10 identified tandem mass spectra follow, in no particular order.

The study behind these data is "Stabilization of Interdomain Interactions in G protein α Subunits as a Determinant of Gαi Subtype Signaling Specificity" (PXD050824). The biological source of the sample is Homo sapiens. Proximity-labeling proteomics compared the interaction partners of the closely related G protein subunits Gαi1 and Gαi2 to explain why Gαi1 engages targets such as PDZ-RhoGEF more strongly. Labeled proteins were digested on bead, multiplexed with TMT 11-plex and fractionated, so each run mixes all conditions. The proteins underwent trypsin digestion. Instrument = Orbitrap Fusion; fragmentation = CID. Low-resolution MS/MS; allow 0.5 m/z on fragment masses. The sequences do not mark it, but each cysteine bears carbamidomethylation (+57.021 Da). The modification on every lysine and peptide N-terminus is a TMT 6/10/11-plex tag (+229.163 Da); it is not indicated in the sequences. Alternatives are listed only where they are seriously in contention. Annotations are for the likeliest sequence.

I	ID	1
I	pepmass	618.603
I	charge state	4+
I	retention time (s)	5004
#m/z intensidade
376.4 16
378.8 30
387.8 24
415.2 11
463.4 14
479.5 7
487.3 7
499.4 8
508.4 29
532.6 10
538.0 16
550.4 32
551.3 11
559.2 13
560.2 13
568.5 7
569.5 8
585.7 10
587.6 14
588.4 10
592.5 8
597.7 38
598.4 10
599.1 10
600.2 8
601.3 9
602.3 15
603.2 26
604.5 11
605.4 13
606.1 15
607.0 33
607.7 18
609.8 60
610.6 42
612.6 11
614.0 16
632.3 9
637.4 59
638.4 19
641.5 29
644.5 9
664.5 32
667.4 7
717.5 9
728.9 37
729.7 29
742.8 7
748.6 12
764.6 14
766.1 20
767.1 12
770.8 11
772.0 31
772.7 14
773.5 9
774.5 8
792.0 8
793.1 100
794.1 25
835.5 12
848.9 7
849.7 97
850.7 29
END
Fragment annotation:
ion	m/z
y1 +K	376.4
y2 +S	463.4
y3 +S	550.4
y4 +S	637.4
y8 2+	508.4
b4 2+	479.5
b7 2+ +CPL	664.5
b8 2+ +E	728.9
b9 2+ +A	764.6
b10 2+ +G	793.1
b11 2+ +L	849.7
y8-H2O 2+	499.4
y3 isotope	551.3
y4 isotope	638.4
Best hit: IKEQCPLEAGLHSSSK
Estimated probability: 99%
Other contenders: none
Modified residues: only the fixed ones | Molecular formula: C99[13C]12H186N25[15N]3O32S | Backbone bonds with an ion: 10 of 15 | Taxon: Homo sapiens | Observed mass: 2470.383 Da

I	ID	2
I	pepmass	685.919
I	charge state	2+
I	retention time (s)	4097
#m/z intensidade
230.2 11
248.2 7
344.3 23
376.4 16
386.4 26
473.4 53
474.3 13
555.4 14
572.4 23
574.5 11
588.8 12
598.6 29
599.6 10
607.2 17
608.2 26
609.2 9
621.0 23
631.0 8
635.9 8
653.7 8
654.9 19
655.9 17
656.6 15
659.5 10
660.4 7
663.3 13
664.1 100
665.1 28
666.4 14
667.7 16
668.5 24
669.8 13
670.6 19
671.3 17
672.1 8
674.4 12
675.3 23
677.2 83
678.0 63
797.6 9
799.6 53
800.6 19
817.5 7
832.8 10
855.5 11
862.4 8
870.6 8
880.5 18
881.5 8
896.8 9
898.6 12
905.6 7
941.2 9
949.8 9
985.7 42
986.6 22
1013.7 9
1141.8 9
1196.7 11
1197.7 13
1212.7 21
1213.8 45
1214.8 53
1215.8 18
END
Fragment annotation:
ion	m/z
y1 +K	376.4
y2 +P	473.4
y3 +T	574.5
y5 +PQ	799.6
y6 +W	985.7
b1 +R	386.4
b2 +W	572.4
b4 +PQ	797.6
b5 +T	898.6
b2-NH3	555.4
b5-H2O	880.5
a5	870.6
p-H2O 2+	677.2
y2 isotope	474.3
y5 isotope	800.6
y6 isotope	986.6
Best hit: RWPQTPK
Estimated probability: 98%
Other contenders: none
Modified residues: only the fixed ones | Molecular formula: C58[13C]8H105N15[15N]2O14 | Backbone bonds with an ion: 5 of 6 | Taxon: Homo sapiens | Observed mass: 1369.823 Da

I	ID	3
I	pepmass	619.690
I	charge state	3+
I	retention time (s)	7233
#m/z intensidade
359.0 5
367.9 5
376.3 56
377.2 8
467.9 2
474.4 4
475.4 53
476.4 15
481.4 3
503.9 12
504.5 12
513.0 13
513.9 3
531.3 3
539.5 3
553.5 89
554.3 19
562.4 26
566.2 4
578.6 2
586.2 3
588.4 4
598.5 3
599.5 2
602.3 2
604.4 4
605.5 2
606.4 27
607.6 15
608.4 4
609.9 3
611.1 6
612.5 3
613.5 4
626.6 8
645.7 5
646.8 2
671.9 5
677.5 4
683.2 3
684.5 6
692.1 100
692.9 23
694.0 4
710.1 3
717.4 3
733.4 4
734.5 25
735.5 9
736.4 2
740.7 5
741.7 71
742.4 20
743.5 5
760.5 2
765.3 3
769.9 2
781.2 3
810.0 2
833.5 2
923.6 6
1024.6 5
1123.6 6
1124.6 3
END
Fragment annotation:
ion	m/z
y1 +K	376.3
y2 +V	475.4
y3 +M	606.4
y4 +Q	734.5
y5 +V	833.5
y6 2+ +T	467.9
b6	760.5
b7 +Y	923.6
b8 +T	1024.6
b8 2+	513.0
b9 +V	1123.6
b9 2+	562.4
b10 2+ +Q	626.6
b11 2+ +M	692.1
b12 2+ +V	741.7
y4-NH3	717.4
b8-H2O 2+	503.9
b9-H2O 2+	553.5
y1 isotope	377.2
y2 isotope	476.4
y4 isotope	735.5
b9 isotope	1124.6
Best hit: ATTLGSYTVQMVK
Estimated probability: 99%
Other contenders: none
Modified residues: only the fixed ones | Molecular formula: C77[13C]8H143N17[15N]2O24S | Backbone bonds with an ion: 7 of 12 | Taxon: Homo sapiens | Observed mass: 1856.048 Da

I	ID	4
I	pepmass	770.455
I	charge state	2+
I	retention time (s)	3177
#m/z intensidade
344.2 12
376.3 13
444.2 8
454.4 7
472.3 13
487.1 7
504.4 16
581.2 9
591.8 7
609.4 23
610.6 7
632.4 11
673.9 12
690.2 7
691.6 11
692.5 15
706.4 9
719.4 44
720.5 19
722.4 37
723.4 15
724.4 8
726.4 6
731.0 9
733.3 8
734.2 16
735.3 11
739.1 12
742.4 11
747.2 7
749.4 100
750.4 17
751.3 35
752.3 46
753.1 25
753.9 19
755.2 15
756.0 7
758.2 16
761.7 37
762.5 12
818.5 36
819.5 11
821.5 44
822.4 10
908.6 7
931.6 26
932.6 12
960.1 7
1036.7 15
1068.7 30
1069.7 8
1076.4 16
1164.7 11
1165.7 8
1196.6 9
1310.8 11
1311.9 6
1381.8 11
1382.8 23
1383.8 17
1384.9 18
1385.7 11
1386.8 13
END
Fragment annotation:
ion	m/z
y1 +K	376.3
y2 +Q	504.4
y3 +Q	632.4
y4 +S	719.4
y5 +V	818.5
y6 +L	931.6
y7 +H	1068.7
y8 +Q	1196.6
b1 +N	344.2
b2 +Q	472.3
b3 +H	609.4
b4 +L	722.4
b5 +V	821.5
b6 +S	908.6
b7 +Q	1036.7
b8 +Q	1164.7
b2-H2O	454.4
p-H2O 2+	761.7
b3 isotope	610.6
y4 isotope	720.5
b4 isotope	723.4
y5 isotope	819.5
b5 isotope	822.4
y6 isotope	932.6
y7 isotope	1069.7
b8 isotope	1165.7
Best hit: NQHLVSQQK
Estimated probability: 99%
Other contenders: none
Modified residues: only the fixed ones | Molecular formula: C61[13C]8H116N18[15N]2O19 | Backbone bonds with an ion: 8 of 8 | Taxon: Homo sapiens | Observed mass: 1538.895 Da

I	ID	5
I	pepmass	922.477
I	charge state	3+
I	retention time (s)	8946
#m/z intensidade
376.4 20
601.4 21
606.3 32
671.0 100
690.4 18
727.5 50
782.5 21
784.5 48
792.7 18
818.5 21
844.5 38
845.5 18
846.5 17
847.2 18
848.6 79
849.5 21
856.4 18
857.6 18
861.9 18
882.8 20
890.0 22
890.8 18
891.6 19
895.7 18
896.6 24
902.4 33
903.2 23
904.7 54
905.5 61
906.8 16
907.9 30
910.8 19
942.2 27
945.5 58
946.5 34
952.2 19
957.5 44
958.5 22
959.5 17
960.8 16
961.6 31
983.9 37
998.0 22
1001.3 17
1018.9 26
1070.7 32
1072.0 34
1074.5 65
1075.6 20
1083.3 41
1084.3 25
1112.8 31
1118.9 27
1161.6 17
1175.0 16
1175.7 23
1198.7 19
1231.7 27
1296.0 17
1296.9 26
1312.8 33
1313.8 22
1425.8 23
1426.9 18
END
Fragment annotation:
ion	m/z
y5	601.4
y7 +NE	844.5
y8 +L	957.5
y9 +L	1070.7
y10 +Q	1198.7
y11 +N	1312.8
y12 +L	1425.8
b7	945.5
b8 +E	1074.5
b9 2+ +H	606.3
b10 2+ +E	671.0
b11 2+ +L	727.5
b12 2+ +N	784.5
b13 2+ +Q	848.6
b15 2+ +LL	961.6
b17 2+ +NE	1083.3
b18 2+ +A	1118.9
b19 2+ +L	1175.0
b20 2+ +L	1231.7
b21 2+ +E	1296.0
y7 isotope	845.5
b7 isotope	946.5
y8 isotope	958.5
b8 isotope	1075.6
y11 isotope	1313.8
y12 isotope	1426.9
Best hit: VVDASEDEHELNQLLNEALLER
Estimated probability: 99%
Other contenders: none
Modified residues: only the fixed ones | Molecular formula: C115[13C]4H194N31[15N]O43 | Backbone bonds with an ion: 14 of 21 | Taxon: Homo sapiens | Observed mass: 2764.409 Da

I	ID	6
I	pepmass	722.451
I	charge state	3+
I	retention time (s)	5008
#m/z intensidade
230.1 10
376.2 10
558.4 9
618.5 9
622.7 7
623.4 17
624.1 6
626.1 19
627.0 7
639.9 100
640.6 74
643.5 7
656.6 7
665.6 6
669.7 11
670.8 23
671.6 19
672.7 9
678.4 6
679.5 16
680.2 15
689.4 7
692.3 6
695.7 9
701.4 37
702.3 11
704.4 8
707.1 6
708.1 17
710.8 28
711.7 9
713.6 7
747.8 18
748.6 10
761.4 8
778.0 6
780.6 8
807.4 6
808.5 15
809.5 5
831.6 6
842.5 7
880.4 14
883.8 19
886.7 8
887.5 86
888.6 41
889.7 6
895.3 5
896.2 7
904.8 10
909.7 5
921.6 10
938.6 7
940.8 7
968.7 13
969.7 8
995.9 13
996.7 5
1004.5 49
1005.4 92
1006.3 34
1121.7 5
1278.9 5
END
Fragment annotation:
ion	m/z
y1 +K	376.2
y3 +NQ	618.5
y4 +A	689.4
y6 +PT	887.5
y9 2+ +HLK	747.8
y12 2+ +GTL	883.8
b4	558.4
b6 +LH	808.5
b7 +L	921.6
b8 +K	1278.9
b8 2+	639.9
b12 2+	831.6
b13-H2O 2+	886.7
y8 2+ or b9-H2O 2+	679.5
b6 isotope	809.5
y6 isotope	888.6
Best hit: GIGTLHLKPTANQK
Estimated probability: 99%
Other contenders: none
Modified residues: only the fixed ones | Molecular formula: C89[13C]12H172N23[15N]3O25 | Backbone bonds with an ion: 10 of 13 | Taxon: Homo sapiens | Observed mass: 2164.331 Da

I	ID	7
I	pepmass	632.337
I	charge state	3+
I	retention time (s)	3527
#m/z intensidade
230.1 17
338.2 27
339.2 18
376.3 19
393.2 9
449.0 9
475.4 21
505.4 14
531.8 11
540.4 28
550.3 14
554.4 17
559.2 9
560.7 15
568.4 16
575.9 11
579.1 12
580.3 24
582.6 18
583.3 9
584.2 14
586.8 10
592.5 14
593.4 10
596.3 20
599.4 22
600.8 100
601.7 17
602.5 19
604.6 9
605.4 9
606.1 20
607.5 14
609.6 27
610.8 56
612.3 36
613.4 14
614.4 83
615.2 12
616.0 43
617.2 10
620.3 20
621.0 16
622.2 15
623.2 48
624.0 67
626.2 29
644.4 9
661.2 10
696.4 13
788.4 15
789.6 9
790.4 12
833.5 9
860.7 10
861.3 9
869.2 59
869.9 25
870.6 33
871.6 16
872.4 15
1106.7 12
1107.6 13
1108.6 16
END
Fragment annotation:
ion	m/z
y1 +K	376.3
y2 +E	505.4
y5 +GPE	788.4
b5	1107.6
b5 2+	554.4
y5 isotope	789.6
Best hit: KECCAGPEEK
Estimated probability: 90%
Other contenders: none
Modified residues: only the fixed ones | Molecular formula: C71[13C]12H138N17[15N]3O25S2 | Backbone bonds with an ion: 3 of 9 | Taxon: Homo sapiens | Observed mass: 1893.989 Da

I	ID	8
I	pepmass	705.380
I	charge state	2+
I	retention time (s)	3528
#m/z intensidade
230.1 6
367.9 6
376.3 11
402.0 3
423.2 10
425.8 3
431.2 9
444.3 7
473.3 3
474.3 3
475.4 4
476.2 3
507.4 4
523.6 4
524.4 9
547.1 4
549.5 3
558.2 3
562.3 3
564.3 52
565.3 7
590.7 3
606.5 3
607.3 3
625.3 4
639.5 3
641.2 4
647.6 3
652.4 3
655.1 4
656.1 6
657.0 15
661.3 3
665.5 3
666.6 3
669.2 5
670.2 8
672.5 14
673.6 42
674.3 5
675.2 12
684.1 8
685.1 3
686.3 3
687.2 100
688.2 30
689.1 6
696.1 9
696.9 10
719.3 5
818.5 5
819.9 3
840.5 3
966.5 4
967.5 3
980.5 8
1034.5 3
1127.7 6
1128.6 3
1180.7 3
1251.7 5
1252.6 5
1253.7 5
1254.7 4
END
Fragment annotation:
ion	m/z
y1 +K	376.3
y3 +TE	606.5
y7	966.5
b2 +VD	444.3
b5 +SSG	675.2
b8 +ETE	1034.5
y6-H2O 2+	431.2
p-H2O 2+	696.1
y7 isotope	967.5
Best hit: VDSSGETEK
Estimated probability: 90%
Other contenders: none
Modified residues: only the fixed ones | Molecular formula: C53[13C]8H102N12[15N]2O23 | Backbone bonds with an ion: 4 of 8 | Taxon: Homo sapiens | Observed mass: 1408.745 Da

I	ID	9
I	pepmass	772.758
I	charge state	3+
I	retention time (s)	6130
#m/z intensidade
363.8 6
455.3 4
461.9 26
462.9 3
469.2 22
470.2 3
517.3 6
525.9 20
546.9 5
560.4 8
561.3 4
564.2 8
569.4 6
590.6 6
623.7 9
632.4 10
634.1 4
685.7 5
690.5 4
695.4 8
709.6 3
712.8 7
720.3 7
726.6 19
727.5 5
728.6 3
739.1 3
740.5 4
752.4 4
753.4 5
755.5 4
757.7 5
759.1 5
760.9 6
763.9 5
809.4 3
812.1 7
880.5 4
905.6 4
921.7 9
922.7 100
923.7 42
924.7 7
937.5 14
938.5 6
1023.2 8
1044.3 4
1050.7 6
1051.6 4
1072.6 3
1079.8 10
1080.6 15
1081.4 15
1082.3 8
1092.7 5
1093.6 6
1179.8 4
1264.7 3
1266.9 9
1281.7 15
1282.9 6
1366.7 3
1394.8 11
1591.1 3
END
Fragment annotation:
ion	m/z
y4	726.6
y4 2+	363.8
y6 +PV	922.7
y6 2+	461.9
y8 +GI	1092.7
y8 2+	546.9
y9 +S	1179.8
y9 2+	590.6
y10 +S	1266.9
y10 2+	634.1
y11 2+ +L	690.5
b3 +SCS	564.2
b4 +M	695.4
b5 +N	809.4
b6 +Q	937.5
b6 2+	469.2
b7 +L	1050.7
b7 2+	525.9
b8 2+ +S	569.4
b10 +SG	1281.7
b11 +I	1394.8
b15 2+	1023.2
y4-NH3	709.6
y6-NH3	905.6
b8-H2O 2+	560.4
b10-H2O 2+	632.4
y4 isotope	727.5
y6 isotope	923.7
b6 isotope	938.5
b7 isotope	1051.6
Best hit: SCSMNQLSSGIPVPKPR
Estimated probability: 99%
Other contenders: none
Modified residues: only the fixed ones | Molecular formula: C93[13C]8H172N26[15N]2O29S2 | Backbone bonds with an ion: 11 of 16 | Taxon: Homo sapiens | Observed mass: 2315.252 Da

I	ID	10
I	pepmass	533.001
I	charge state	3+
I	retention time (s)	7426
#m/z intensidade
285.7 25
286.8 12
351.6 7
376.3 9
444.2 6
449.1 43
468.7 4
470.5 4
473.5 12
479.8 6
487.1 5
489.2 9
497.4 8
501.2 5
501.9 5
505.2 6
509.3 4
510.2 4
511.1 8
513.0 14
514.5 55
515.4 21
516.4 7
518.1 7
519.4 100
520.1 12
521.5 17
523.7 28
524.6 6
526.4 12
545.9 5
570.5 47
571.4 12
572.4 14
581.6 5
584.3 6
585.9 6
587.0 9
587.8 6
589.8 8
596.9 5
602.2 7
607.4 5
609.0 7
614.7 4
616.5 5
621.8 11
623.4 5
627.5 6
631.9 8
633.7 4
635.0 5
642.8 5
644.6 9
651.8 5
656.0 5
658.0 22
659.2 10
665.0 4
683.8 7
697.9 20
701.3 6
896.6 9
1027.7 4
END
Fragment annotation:
ion	m/z
y1 +K	376.3
y2 +P	473.5
b4	627.5
b7 +LGV	896.6
b7 2+	449.1
y3 2+ or b3 2+	285.7
y8 2+ or b8 2+	514.5
y3 or b3	570.5
Best hit: IVQGLGVMPPK
Estimated probability: 90%
Other contenders: none
Modified residues: only the fixed ones | Molecular formula: C68[13C]8H131N15[15N]2O17S | Backbone bonds with an ion: 4 of 10 | Taxon: Homo sapiens | Observed mass: 1595.981 Da